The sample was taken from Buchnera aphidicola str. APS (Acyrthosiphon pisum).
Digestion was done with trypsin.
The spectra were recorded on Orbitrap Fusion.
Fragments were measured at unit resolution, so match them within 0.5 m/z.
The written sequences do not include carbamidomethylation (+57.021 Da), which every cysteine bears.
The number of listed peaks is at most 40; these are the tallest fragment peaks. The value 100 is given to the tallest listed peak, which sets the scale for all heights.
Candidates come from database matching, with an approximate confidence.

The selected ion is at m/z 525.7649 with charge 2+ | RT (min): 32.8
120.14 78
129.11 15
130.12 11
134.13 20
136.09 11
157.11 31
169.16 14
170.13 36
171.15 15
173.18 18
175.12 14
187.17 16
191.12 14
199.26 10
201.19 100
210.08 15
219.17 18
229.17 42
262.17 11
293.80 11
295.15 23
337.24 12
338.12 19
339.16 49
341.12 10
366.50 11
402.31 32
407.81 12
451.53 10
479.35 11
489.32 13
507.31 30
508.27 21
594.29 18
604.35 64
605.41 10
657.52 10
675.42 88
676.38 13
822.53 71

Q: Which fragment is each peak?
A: 175.12 y(1) +R; 402.31 y(3) +LN; 604.35 y(5) +SD; 675.42 y(6) +A; 338.12 y(6)^2; 822.53 y(7) +F; 229.17 b(2) +DL; 157.11 y(1)-H2O; 201.19 a(2); 120.14 F immonium; 605.41 y(5) iso1; 676.38 y(6) iso1

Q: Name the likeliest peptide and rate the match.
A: DLFASDLNR, probability 0.99

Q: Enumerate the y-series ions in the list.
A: y1, y3, y5, y6 and y7.

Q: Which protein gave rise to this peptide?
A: Glucose-6-phosphate isomerase (pgi, P57636), residues 29 to 37.

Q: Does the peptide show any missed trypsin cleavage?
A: None present.